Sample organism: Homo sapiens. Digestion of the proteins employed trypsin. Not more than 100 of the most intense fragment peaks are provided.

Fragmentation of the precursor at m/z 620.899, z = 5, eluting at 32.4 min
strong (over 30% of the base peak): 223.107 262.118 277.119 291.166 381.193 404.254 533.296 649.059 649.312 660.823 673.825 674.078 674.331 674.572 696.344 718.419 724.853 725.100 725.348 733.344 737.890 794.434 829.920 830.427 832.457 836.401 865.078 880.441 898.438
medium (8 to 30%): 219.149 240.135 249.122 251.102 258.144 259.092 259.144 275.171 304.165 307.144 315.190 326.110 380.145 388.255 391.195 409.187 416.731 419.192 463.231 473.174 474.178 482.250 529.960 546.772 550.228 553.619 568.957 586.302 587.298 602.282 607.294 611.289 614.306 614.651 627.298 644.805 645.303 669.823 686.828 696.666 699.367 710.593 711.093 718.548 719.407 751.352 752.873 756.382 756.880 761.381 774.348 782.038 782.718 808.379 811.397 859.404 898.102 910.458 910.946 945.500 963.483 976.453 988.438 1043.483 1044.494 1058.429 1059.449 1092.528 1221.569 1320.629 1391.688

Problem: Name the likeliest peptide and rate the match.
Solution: GFGFVSYEKHEDANKAVEEMNGKEISGK
Estimated confidence: confident

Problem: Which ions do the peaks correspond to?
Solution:
258.14  y5-H2O²⁺
262.12  b3
291.17  y3
304.17  int. GFV
380.15  int. SYE
381.19  a4
391.20  int. GFVS
404.25  y4
409.19  b4
416.73  y8²⁺
482.25  y9²⁺
533.30  y5
546.77  y10²⁺
568.96  y16³⁺
602.28  y11-H2O²⁺
607.29  y17³⁺
611.29  y11²⁺
627.30  b17³⁺
660.82  y12²⁺
696.34  y13²⁺
718.42  y7
832.46  y8
865.08  y23³⁺
898.10  y24³⁺
910.46  y17²⁺
945.50  y9-H2O
963.48  y9
1043.48  y19²⁺
1092.53  y10
1221.57  y11
1320.63  y12
1391.69  y13

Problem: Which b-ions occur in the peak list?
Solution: b3, b4 and b17.

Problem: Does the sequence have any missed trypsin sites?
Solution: The count is 3, after K9, K15 and K23.

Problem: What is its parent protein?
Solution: Polyadenylate-binding protein 4 (PABPC4, Q13310), residues 232 to 259.